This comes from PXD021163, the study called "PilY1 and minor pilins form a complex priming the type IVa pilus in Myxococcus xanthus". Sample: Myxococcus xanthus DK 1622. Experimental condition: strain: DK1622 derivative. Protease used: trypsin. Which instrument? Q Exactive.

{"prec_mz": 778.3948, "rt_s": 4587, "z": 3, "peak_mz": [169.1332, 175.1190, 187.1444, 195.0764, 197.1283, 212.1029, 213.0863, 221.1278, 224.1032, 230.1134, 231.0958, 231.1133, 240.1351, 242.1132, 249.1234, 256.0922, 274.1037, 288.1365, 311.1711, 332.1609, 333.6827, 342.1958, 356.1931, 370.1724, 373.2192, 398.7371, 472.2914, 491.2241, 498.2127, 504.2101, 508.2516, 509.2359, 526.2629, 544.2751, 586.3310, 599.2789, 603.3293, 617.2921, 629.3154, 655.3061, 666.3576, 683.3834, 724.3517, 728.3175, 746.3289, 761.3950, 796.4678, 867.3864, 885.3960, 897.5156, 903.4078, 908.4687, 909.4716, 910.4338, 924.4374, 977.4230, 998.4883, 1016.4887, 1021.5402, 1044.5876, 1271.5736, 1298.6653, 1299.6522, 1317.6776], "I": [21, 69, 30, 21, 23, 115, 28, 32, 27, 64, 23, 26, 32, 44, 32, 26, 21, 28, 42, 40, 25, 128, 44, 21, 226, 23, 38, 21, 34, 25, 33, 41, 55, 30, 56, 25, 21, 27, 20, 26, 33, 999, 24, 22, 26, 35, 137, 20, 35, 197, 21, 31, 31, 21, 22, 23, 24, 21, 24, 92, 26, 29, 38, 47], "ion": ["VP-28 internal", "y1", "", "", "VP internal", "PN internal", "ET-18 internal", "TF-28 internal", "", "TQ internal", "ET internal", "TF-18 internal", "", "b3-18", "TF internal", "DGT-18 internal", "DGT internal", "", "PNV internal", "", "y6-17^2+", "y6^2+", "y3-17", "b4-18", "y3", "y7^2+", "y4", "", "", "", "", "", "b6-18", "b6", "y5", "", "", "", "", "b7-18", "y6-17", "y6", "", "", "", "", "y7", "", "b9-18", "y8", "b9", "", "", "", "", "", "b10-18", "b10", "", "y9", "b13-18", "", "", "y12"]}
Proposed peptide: GTTQGVETELDGTFTLPNVPTR, high, 99%
PTMs: none | Molecular formula: C100H161N27O37 | Calculated monoisotopic mass: 2332.1547 Da | Precursor error: +3.4 ppm | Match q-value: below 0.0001 | Source protein: TonB-dependent receptor (MXAN_4746, Q1D365) | Location: 28-49 | Observed mass: 2332.163 Da | Residues whose order the peaks leave open: G1-V6, E7-E9, D11-T13, P20-T21